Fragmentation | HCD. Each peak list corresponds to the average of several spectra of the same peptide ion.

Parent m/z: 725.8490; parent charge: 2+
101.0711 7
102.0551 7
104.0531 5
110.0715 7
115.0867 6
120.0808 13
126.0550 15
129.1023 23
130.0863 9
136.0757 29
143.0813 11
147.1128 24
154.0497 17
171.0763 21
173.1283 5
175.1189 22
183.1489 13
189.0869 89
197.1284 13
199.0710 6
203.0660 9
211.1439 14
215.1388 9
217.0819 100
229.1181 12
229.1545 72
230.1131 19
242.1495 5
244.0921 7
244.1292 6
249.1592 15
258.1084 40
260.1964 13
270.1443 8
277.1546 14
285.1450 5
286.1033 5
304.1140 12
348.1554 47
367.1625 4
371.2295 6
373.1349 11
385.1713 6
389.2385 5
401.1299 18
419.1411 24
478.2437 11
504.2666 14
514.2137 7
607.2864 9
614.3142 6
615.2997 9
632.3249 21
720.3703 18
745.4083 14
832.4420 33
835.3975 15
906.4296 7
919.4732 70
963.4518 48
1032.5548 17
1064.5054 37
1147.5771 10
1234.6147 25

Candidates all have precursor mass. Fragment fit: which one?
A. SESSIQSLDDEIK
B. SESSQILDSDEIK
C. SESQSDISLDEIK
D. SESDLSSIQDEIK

Select D (SESDLSSIQDEIK).

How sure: confident
Ions assigned: 147.1128 y1 | 260.1964 y2 | 389.2385 y3 | 504.2666 y4 | 632.3249 y5 | 745.4083 y6 | 832.4420 y7 | 919.4732 y8 | 1032.5548 y9 | 1147.5771 y10 | 1234.6147 y11 | 217.0819 b2 | 304.1140 b3 | 419.1411 b4 | 129.1023 y1-H2O | 130.0863 y1-NH3 | 371.2295 y3-H2O | 614.3142 y5-H2O | 615.2997 y5-NH3 | 199.0710 b2-H2O | 286.1033 b3-H2O | 401.1299 b4-H2O | 514.2137 b5-H2O | 189.0869 a2 | 203.0660 int. SD | 229.1181 int. DL | 242.1495 int. IQ | 244.0921 int. QD | 373.1349 int. QDE | 101.0711 Imm-Q | 102.0551 Imm-E